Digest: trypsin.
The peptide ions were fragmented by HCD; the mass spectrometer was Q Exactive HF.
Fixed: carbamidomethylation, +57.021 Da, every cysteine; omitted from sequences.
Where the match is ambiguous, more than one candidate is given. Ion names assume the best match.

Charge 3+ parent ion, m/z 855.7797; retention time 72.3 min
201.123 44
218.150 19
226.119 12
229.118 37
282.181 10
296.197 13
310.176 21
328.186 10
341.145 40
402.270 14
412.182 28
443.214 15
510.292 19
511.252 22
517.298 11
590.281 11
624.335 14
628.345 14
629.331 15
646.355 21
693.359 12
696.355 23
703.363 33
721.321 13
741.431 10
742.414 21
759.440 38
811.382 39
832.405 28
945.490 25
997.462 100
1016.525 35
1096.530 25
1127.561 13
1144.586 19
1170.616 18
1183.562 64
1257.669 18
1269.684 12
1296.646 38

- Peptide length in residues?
  It has 23 residues.

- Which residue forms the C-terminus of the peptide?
  K, lysine.

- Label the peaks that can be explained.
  {"y2 +YK": 310.18, "y4 +SI": 510.29, "y6 +AD": 696.36, "y7 +D": 811.38, "y8 +W": 997.46, "y9 +V": 1096.53, "y10 +S": 1183.56, "y11 +I": 1296.65, "b2 +IS": 201.12, "b6": 646.36, "b7 +I": 759.44, "b11": 1170.62, "b12 +V": 1269.68, "b3-18": 296.20, "b6-18": 628.35, "b6-17": 629.33, "b7-18": 741.43, "b7-17": 742.41, "int(PQ)": 226.12, "int(PQD)": 341.15, "int(PQDA)": 412.18, "int(PQDAV)": 511.25, "int(PQDAVI)": 624.34}

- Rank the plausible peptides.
  1. ISLFANIPQDAVISVWDADSIYK (very strong)
Probable co-eluting peptide: DLVDFM[Oxidation]VSGPVMIQALEGENAIAK/3 at m/z 855.10, with y2 218.15, b2 229.12, b3 328.19, y4 402.27, b4 443.21, b5 590.28